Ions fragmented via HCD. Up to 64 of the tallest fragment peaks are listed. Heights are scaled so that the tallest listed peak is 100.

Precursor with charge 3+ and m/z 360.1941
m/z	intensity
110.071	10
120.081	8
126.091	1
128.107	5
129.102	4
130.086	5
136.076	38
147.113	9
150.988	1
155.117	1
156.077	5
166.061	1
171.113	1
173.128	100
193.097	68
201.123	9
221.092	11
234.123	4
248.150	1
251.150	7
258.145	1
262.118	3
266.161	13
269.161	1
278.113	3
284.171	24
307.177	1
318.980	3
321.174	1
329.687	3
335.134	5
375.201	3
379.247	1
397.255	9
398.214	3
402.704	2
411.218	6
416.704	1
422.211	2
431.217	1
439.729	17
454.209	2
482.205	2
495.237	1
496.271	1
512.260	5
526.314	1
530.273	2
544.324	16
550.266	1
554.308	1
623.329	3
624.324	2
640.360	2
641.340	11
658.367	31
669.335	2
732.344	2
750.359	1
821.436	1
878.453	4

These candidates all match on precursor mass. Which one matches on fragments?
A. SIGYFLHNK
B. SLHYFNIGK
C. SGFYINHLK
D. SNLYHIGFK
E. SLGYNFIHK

Best fit: E
How many b and y ions does each candidate match? 11 for A, 5 for B, 3 for C, 2 for D and 13 for E.

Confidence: 0.99
Annotation:
mz,ion
110.071,H immonium
120.081,F immonium
129.102,y1-H2O
130.086,y1-NH3
136.076,Y immonium
147.113,y1
171.113,internal LG
173.128,a2
193.097,internal GY-CO
201.123,b2
221.092,internal GY
234.123,internal NF-CO
251.150,internal IH
258.145,b3
262.118,internal NF
266.161,y2-H2O
278.113,internal YN
284.171,y2
321.174,y5-NH3 2+
329.687,y5 2+
335.134,internal GYN
375.201,internal NFI
379.247,y3-H2O
397.255,y3
402.704,y6-NH3 2+
411.218,y6 2+
431.217,y7-NH3 2+
439.729,y7 2+
482.205,internal GYNF
496.271,y8 2+
512.260,internal NFIH
526.314,y4-H2O
544.324,y4
641.340,y5-NH3
658.367,y5
821.436,y6
878.453,y7